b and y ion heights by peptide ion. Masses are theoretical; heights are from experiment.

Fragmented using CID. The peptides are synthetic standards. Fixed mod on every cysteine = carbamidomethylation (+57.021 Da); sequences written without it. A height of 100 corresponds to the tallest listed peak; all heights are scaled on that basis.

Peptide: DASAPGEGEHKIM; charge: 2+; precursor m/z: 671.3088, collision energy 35
263.142/7 y2+, 274.103/8 b3+, 345.140/6 b4+, 391.237/8 y3+, 442.193/1 b5+,
450.716/2 y8++, 499.215/63 b6+, 528.296/10 y4+, 534.761/19 y10++, 540.241/11 b11++,
578.277/34 y11++, 596.783/95 b12++, 613.795/46 y12++, 628.257/4 b7+, 714.360/11 y6+,
814.321/5 b9+, 843.403/2 y7+, 900.424/6 y8+, 951.380/11 b10+, 997.477/100 y9+,
1068.514/5 y10+, 1079.475/21 b11+, 1155.546/3 y11+

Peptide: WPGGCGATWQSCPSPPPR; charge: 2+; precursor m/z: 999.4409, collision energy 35
341.161/2 b3+, 369.224/13 y3+, 398.182/5 b4+, 466.277/62 y4+, 513.245/3 y9++,
553.309/8 y5+, 558.213/6 b5+, 615.234/4 b6+, 650.362/85 y6+, 656.809/1 y11++,
686.271/8 b7+, 692.327/4 y12++, 720.838/3 y13++, 787.319/12 b8+, 800.853/9 y14++,
810.393/45 y7+, 857.875/13 y16++, 897.425/78 y8+, 906.401/100 y17++, 973.398/16 b9+,
1025.483/53 y9+, 1101.457/16 b10+, 1188.489/4 b11+, 1211.563/48 y10+, 1312.610/63 y11+,
1348.520/13 b12+, 1383.647/19 y12+, 1440.669/27 y13+, 1532.604/19 b14+, 1600.699/10 y14+,
1629.657/5 b15+, 1657.721/7 y15+, 1714.742/16 y16+, 1811.795/3 y17+, 1823.763/2 b17+

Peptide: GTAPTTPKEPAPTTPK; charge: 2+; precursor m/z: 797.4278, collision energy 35
244.166/8 y2+, 327.166/1 b4+, 345.213/3 y3+, 428.214/2 b5+, 484.774/1 y9++,
529.262/5 b6+, 533.301/3 y10++, 543.314/12 y5+, 574.801/3 b12++, 583.824/7 y11++,
625.325/3 b13++, 626.314/2 b7+, 634.348/1 y12++, 675.849/3 b14++, 682.875/100 y13++,
711.404/26 y7+, 718.393/33 y14++, 754.409/2 b8+, 768.917/6 y15++, 840.446/5 y8+,
883.452/17 b9+, 968.541/4 y9+, 1051.542/15 b11+, 1065.594/79 y10+, 1148.595/2 b12+,
1166.642/5 y11+, 1249.642/5 b13+, 1267.689/5 y12+, 1350.690/20 b14+, 1364.742/5 y13+

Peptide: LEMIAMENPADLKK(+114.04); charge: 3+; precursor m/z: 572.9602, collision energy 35
243.134/76 b2+, 251.671/3 y3++, 261.156/19 y1+, 309.184/2 y4++, 344.703/3 y5++,
374.174/28 b3+, 389.251/20 y2+, 393.229/100 y6++, 450.251/21 y7++, 487.258/39 b4+,
502.335/39 y3+, 514.772/32 y8++, 558.296/52 b5+, 580.292/9 y9++, 615.811/42 y10++,
617.362/82 y4+, 672.353/45 y11++, 688.399/16 y5+, 689.336/31 b6+, 728.862/3 b13++,
785.452/41 y6+, 802.395/37 y13++, 818.379/12 b7+, 899.495/9 y7+, 932.422/17 b8+,
1028.537/2 y8+, 1029.474/2 b9+, 1215.538/3 b11+

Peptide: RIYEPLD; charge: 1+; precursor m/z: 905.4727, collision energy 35
270.192/2 b2+, 344.182/7 y3+, 433.256/12 b3+, 473.224/1 y4+, 562.298/100 b4+,
659.351/4 b5+, 772.435/56 b6+

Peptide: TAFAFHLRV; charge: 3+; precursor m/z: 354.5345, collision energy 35
173.092/15 b2+, 336.203/4 y5++, 338.166/1 b6++, 371.722/6 y6++, 445.256/100 y7++,
480.774/19 y8++

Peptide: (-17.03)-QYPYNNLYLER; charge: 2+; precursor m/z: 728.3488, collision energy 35
304.162/3 y2+, 372.155/1 b3+, 417.246/9 y3+, 580.309/14 y4+, 591.301/100 y9++,
649.262/2 b5+, 693.393/5 y5+, 763.305/4 b6+, 807.436/6 y6+, 876.389/13 b7+,
921.479/5 y7+, 1039.452/6 b8+, 1152.536/3 b9+, 1281.579/2 b10+